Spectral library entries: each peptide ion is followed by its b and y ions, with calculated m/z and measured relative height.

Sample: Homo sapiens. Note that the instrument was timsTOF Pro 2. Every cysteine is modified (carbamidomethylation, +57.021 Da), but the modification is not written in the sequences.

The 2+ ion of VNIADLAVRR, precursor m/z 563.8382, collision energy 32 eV
[
1. 327.2027=313 b3
2. 331.2201=289 y2
3. 398.2398=361 b4
4. 430.2885=409 y3
5. 501.3256=265 y4
6. 513.2667=289 b5
7. 614.4097=999 y5
8. 626.3508=277 b6
9. 729.4366=120 y6
10. 800.4737=590 y7
11. 913.5578=241 y8
12. 952.5574=626 b9
]

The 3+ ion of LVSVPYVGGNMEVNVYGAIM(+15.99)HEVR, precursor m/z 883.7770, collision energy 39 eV
[
1. 213.1598=903 b2
2. 300.1918=999 b3
3. 436.2263=125 y7++
4. 496.3130=259 b5
5. 540.2889=557 y4
6. 595.8030=941 y10++
7. 659.3763=413 b6
8. 687.3243=490 y5
9. 800.4083=96 y6
10. 889.4216=480 y15++
11. 917.9324=394 y16++
12. 928.4669=547 y8
13. 946.4431=557 y17++
14. 986.5306=307 b10
15. 995.9773=451 y18++
16. 1077.5090=230 y19++
17. 1091.5303=230 y9
18. 1126.0354=211 y20++
19. 1190.5986=423 y10
20. 1219.0856=259 y22++
21. 1268.6198=298 y23++
22. 1532.7526=211 y13
]

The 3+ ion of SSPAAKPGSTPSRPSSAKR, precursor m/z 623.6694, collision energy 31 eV
[
1. 343.1612=190 b4
2. 414.1983=79 b5
3. 493.2805=216 y9++
4. 548.3151=129 y5
5. 587.3204=176 y11++
6. 615.8311=83 y12++
7. 664.3575=999 y13++
8. 728.4050=101 y14++
9. 763.9235=230 y15++
10. 799.4421=323 y16++
11. 847.9446=144 b18++
12. 847.9684=201 y17++
]

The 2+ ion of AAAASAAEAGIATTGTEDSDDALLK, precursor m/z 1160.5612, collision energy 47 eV
[
1. 260.1969=223 y2
2. 372.1878=786 b5
3. 443.2249=106 b6
4. 444.3181=117 y4
5. 514.2620=330 b7
6. 559.3450=287 y5
7. 643.3046=361 b8
8. 714.3417=106 b9
9. 761.4039=946 y7
10. 771.3632=999 b10
11. 876.4309=500 y8
12. 884.4472=117 b11
13. 955.4843=383 b12
14. 1056.5320=500 b13
15. 1106.5211=957 y10
16. 1163.5426=446 y11
17. 1264.5903=149 y12
18. 1365.6379=723 y13
19. 1436.6752=425 y14
20. 1444.6914=266 b17
21. 1559.7184=266 b18
22. 1606.7806=128 y16
23. 1677.8177=106 y17
]

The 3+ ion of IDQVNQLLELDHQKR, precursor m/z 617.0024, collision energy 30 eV
[
1. 357.1768=243 b3
2. 431.2725=924 y3
3. 463.2462=103 y7++
4. 519.7881=205 y8++
5. 568.3314=588 y4
6. 570.2882=523 b5
7. 576.3302=233 y9++
8. 640.3595=915 y10++
9. 683.3583=103 y5
10. 697.3810=999 y11++
11. 698.3468=439 b6
12. 796.4424=784 y6
13. 810.9445=280 y13++
14. 811.4308=112 b7
15. 868.4579=579 y14++
16. 925.4850=448 y7
17. 1038.5691=458 y8
18. 1053.5575=215 b9
19. 1279.7117=243 y10
20. 1393.7546=252 y11
]